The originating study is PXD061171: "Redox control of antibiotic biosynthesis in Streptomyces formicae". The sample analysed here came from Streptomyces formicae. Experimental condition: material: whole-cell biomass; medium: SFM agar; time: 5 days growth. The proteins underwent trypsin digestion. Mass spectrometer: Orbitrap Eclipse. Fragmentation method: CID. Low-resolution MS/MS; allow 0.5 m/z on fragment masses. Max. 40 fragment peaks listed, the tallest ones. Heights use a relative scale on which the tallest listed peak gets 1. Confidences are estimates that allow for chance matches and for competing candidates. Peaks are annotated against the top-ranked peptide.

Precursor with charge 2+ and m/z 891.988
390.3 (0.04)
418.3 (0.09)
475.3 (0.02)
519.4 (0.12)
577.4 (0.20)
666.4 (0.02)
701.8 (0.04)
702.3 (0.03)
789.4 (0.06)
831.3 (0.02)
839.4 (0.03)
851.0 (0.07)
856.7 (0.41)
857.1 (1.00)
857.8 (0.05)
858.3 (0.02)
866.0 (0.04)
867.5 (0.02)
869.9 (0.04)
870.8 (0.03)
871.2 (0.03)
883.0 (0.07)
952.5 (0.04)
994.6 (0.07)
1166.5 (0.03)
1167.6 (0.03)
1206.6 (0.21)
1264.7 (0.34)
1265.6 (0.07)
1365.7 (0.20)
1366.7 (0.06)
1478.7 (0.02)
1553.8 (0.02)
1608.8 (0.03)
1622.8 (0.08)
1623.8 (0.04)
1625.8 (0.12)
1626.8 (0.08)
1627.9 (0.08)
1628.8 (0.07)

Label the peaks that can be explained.
577.4 y5, 789.4 y7 +PD, 952.5 y8 +Y, 1167.6 y10 +SQ, 1264.7 y11 +P, 1365.7 y12 +T, 418.3 b1 +(+304.21)-L, 519.4 b2 +T, 994.6 b6, 1206.6 b8 +PD, 1608.8 b12, 1478.7 b11-NH3, 390.3 a1, 883.0 p-H2O^2, 1265.6 y11+i, 1366.7 y12+i

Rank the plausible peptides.
1. (+304.21)-LTPSQYPDFAALR [very strong, 99%]

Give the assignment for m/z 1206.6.
The identity of the m/z 1206.6 peak is b8: the first 8 residues (LTPSQYPD), charge 1+.

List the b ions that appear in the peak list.
b1, b2, b6, b8 and b12.

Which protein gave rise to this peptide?
DNA polymerase I (polA, A0A291Q672), residues 192 to 204.